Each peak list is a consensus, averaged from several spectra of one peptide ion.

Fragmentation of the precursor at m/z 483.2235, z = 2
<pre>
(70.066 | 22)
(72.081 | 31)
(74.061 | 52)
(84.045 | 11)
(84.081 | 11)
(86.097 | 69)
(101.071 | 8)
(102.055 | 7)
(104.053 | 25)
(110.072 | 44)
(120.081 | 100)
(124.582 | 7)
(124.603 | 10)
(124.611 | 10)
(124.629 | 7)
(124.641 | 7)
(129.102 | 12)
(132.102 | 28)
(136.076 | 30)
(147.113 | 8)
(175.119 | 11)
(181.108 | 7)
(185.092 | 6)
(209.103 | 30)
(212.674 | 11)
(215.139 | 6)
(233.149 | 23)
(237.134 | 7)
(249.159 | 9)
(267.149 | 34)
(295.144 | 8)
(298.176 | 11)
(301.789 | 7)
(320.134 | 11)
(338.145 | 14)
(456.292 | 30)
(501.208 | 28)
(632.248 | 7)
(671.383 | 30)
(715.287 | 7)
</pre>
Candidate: HAEYMTTL 0.99
Modifications: none | Chemical formula: C42H64N10O14S | Cleavages seen: 6 of 7 | Taxon: Escherichia coli
Matched peaks: 74.06 -> immonium T, 84.05 -> immonium E-H2O, 86.10 -> immonium L/I, 102.06 -> immonium E, 104.05 -> immonium M, 110.07 -> immonium H, 132.10 -> y1, 136.08 -> immonium Y, 181.11 -> a2, 209.10 -> b2, 215.14 -> y2-H2O, 233.15 -> y2, 320.13 -> b3-H2O, 338.15 -> b3, 501.21 -> b4, 632.25 -> b5, 715.29 -> b6-H2O

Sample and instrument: The sample was taken from Escherichia coli. Fragmentation was done with HCD.